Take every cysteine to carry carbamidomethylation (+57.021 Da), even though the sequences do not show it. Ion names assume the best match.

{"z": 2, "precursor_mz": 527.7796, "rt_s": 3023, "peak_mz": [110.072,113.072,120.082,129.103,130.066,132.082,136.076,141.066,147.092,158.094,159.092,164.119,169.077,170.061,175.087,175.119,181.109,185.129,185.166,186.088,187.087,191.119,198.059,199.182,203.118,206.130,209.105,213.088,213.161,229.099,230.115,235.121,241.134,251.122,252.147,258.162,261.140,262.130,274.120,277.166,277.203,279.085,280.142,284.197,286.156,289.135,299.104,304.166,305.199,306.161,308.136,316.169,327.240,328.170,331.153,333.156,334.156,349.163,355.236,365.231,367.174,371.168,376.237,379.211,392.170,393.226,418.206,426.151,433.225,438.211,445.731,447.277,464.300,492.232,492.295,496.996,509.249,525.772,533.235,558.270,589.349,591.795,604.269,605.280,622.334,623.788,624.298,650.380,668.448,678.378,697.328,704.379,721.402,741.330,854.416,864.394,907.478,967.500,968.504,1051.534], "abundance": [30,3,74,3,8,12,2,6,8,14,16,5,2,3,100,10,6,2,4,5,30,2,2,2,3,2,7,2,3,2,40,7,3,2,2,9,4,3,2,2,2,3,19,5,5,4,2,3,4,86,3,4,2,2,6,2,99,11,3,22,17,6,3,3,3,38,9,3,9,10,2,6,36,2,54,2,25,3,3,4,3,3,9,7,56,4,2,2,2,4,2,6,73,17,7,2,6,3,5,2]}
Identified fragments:
334.156,b2
306.161,a2
120.082,Imm-F
721.402,y7
622.334,y6
230.115,y2
393.226,internal-LAAH
110.072,Imm-H
509.249,y5
280.142,internal-AAH
367.174,y3
159.092,Imm-W
349.163,y3-H2O
438.211,y4
258.162,internal-WV-CO
433.225,b3
209.105,internal-AH
235.121,internal-HP
704.379,y7-NH3
907.478,y8
181.109,internal-AH-CO
286.156,internal-WV
284.197,internal-VLA
185.166,internal-VL-CO
213.161,internal-VL
355.236,internal-VLAA
213.088,y2-NH3
445.731,y8-NH3^2
185.129,internal-LA
Candidate: FWVLAAHPN [very high, 99%]
Calculated mass: 1053.5396 Da | Intensity explained: 57% | Cleavages seen: 7 of 8 | Protein: Coatomer subunit alpha (COPA, P53621) | Protein positions: 294-302 | Measured neutral mass: 1053.545 Da | Order not shown by the fragments: P8-N9

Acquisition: Sample origin: Homo sapiens. Dissociation method: HCD.